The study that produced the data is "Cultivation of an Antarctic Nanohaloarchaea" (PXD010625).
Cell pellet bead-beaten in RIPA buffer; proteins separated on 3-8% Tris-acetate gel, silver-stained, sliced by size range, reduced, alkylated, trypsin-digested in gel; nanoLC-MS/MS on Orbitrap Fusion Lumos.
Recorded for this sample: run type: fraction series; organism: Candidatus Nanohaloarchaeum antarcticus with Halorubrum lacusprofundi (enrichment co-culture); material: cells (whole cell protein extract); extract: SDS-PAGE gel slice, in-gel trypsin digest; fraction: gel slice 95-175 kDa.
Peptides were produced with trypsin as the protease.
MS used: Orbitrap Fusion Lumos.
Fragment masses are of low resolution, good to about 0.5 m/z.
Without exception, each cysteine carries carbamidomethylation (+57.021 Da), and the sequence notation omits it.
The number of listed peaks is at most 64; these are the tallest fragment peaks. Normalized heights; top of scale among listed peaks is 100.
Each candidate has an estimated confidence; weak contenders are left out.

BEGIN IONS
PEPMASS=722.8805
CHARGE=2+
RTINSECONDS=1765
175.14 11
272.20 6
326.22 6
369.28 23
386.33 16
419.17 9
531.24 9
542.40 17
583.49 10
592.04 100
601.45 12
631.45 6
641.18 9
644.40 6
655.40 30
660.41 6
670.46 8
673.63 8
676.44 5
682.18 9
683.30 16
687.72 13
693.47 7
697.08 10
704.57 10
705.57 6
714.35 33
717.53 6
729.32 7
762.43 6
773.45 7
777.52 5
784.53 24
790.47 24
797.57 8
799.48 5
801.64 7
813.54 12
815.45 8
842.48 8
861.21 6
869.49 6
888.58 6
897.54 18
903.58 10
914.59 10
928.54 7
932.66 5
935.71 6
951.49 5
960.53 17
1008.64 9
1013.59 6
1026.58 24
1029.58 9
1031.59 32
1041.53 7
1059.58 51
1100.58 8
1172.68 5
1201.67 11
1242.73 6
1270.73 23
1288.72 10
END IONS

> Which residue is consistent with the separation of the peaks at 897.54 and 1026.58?
A difference of 129.04 is observed; it matches glutamate (E), residue mass 129.04.

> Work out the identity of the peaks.
  175.14 y1 +R
  386.33 y3 +PN
  542.40 y5 +GV
  655.40 y6 +I
  784.53 y7 +E
  897.54 y8 +I
  1026.58 y9 +E
  592.04 y10 2+ +R
  419.17 b3 +FDR
  790.47 b6 +EIE
  903.58 b7 +I
  960.53 b8 +G
  1059.58 b9 +V
  1270.73 b11 +PN
  272.20 y2-NH3
  369.28 y3-NH3
  1008.64 y9-H2O
  531.24 b4-NH3
  644.40 b5-NH3
  773.45 b6-NH3
  1041.53 b9-H2O
  762.43 a6
  1031.59 a9
  1242.73 a11
  714.35 precursor-H2O 2+

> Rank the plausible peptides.
FDREIEIGVPNR, 0.99